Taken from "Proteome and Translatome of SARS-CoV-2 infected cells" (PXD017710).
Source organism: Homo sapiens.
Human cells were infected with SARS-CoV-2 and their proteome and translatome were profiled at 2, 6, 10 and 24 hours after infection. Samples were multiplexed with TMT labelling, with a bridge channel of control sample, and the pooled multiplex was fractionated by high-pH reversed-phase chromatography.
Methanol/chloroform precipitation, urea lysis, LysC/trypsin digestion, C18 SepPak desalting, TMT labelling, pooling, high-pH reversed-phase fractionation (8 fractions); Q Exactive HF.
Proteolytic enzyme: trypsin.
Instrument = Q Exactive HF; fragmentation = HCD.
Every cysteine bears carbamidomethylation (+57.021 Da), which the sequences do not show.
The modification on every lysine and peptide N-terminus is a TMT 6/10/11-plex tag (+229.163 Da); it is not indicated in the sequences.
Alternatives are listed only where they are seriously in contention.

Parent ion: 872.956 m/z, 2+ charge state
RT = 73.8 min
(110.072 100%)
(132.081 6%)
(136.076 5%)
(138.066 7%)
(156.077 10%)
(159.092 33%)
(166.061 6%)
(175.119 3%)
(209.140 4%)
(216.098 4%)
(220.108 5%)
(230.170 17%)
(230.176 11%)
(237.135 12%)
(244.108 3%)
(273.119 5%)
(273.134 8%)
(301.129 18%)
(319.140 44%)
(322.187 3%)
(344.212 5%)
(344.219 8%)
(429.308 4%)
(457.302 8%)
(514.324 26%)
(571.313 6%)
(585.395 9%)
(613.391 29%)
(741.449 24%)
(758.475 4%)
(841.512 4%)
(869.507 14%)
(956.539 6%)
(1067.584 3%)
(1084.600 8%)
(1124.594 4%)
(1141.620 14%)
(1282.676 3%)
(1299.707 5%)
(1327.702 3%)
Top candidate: NLGVQQSQGWVHY (prob. 99%)
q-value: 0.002
Protein match: Cyclin-dependent kinases regulatory subunit 1 (CKS1B, P61024)
Precursor neutral mass: 1743.897 Da
Ions assigned:
(110.072 100%) = imm. H
(132.081 6%) = none
(136.076 5%) = imm. Y
(138.066 7%) = none
(156.077 10%) = none
(159.092 33%) = imm. W
(166.061 6%) = none
(175.119 3%) = none
(209.140 4%) = internal-VH-CO
(216.098 4%) = internal-QS
(220.108 5%) = none
(230.170 17%) = whole tag
(230.176 11%) = none
(237.135 12%) = internal-VH
(244.108 3%) = internal-GW
(273.119 5%) = internal-SQG
(273.134 8%) = none
(301.129 18%) = y2-H2O
(319.140 44%) = y2
(322.187 3%) = none
(344.212 5%) = b1
(344.219 8%) = none
(429.308 4%) = a2
(457.302 8%) = b2
(514.324 26%) = b3
(571.313 6%) = none
(585.395 9%) = a4
(613.391 29%) = b4
(741.449 24%) = b5
(758.475 4%) = none
(841.512 4%) = a6
(869.507 14%) = b6
(956.539 6%) = b7
(1067.584 3%) = b8-NH3
(1084.600 8%) = b8
(1124.594 4%) = b9-NH3
(1141.620 14%) = b9
(1282.676 3%) = none
(1299.707 5%) = a10
(1327.702 3%) = b10